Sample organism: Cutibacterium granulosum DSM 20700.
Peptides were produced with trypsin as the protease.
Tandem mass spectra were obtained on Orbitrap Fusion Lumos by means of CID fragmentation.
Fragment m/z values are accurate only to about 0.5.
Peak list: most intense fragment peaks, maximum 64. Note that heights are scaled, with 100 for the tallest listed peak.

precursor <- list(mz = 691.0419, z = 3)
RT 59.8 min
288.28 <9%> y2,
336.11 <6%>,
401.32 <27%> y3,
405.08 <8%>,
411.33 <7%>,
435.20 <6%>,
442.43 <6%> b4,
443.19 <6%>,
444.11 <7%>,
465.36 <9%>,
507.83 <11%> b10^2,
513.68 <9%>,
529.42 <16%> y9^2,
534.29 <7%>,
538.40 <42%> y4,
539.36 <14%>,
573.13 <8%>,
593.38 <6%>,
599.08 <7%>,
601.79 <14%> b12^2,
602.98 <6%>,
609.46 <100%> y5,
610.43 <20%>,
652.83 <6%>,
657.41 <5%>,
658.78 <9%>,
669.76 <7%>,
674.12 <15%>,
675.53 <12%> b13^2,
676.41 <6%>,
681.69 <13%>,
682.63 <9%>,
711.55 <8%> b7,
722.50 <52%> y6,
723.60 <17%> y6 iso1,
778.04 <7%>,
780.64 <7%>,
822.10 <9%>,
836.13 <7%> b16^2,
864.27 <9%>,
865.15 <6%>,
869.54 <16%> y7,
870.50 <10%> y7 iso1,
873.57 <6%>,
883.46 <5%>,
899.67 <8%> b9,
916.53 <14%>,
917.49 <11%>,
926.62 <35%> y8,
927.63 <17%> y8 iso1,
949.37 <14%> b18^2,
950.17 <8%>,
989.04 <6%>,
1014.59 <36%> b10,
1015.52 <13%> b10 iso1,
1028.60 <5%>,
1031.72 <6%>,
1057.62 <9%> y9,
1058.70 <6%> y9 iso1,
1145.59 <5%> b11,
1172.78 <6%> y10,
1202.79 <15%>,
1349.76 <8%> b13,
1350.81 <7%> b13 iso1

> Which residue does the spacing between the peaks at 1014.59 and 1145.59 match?
Gap 131.00: methionine (M), residue mass 131.04.

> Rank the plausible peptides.
- ATIRPATSTDMGFLAHLLR (confidence 0.99)

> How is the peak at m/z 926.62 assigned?
The signal at m/z 926.62 corresponds to y8, namely the last 8 residues (GFLAHLLR), charge 1+.

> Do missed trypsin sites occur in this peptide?
Zero.

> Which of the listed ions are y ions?
y2, y3, y4, y5, y6, y7, y8, y9 and y10.